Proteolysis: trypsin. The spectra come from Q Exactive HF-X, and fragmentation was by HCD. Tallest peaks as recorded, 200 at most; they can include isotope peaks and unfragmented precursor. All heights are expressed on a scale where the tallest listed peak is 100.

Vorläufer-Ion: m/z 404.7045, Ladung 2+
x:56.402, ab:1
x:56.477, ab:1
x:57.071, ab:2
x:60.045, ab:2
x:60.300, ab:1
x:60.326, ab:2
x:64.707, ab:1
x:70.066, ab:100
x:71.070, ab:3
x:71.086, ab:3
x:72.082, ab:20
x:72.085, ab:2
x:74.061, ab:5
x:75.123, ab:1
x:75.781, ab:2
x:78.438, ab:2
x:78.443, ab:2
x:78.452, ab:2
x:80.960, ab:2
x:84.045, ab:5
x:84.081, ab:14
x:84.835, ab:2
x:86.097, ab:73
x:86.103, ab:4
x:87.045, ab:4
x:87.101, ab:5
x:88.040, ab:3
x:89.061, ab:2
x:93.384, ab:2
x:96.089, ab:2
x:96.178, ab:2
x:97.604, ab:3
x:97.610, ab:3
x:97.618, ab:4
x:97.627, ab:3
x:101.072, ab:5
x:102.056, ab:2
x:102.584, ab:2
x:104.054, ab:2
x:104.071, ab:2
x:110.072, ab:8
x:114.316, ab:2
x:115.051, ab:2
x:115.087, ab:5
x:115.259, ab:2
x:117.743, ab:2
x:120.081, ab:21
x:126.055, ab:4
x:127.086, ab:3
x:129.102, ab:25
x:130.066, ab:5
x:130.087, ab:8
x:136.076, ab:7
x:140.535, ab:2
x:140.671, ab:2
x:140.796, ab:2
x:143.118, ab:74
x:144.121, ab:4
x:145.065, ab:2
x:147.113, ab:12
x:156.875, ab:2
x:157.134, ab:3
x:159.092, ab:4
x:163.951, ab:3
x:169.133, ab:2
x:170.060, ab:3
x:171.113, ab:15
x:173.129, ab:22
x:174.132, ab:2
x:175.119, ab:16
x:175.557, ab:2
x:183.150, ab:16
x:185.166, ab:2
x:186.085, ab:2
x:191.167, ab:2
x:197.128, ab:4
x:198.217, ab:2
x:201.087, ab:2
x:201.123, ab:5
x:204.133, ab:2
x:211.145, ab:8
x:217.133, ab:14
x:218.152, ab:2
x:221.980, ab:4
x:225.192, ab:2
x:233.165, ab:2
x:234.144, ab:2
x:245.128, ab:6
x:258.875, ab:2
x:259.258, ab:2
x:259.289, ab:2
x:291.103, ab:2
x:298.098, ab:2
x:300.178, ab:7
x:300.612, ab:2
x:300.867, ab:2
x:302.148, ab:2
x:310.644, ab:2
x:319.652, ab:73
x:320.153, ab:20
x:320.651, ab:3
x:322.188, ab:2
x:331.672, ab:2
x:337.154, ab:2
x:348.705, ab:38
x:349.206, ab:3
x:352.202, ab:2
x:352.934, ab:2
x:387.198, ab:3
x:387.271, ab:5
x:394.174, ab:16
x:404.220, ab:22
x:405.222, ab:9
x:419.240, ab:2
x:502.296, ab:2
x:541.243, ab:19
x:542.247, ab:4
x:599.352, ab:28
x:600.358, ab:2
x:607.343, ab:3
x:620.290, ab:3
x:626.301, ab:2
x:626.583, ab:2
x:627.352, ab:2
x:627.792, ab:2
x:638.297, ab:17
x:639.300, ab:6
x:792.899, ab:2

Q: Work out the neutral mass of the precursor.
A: Taking the proton mass 1.00728 off the m/z and then multiplying by 2 gives 807.394 Da.

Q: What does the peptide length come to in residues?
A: The peptide has 8 residues.

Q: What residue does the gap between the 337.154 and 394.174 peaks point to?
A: The spacing of 57.020 matches glycine (G), whose residue mass is 57.021.

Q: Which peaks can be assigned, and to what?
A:
m/z 147.113: y1 +K
m/z 234.144: y2 +S
m/z 337.154: y3 +C
m/z 394.174: y4 +G
m/z 541.243: y5 +F
m/z 638.297: y6 +P
m/z 319.652: y6++
m/z 171.113: b2 +GL
m/z 129.102: y1-H2O
m/z 130.087: y1-NH3
m/z 620.290: y6-H2O
m/z 310.644: y6-H2O++
m/z 143.118: a2
m/z 183.150: LP-CO internal
m/z 211.145: LP internal
m/z 217.133: PF-CO internal
m/z 245.128: PF internal
m/z 302.148: PFG internal
m/z 60.045: imm S
m/z 70.066: imm P
m/z 84.081: imm K-NH3
m/z 86.097: imm L/I
m/z 120.081: imm F
m/z 71.070: imm P M+1
m/z 87.101: imm L/I M+1
m/z 144.121: a2 M+1
m/z 320.153: y6++ M+1
m/z 542.247: y5 M+1
m/z 639.300: y6 M+1

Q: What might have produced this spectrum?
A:
1. GLPFGCSK: confident

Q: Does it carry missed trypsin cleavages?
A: No missed cleavages.

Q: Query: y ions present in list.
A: y1, y2, y3, y4, y5 and y6.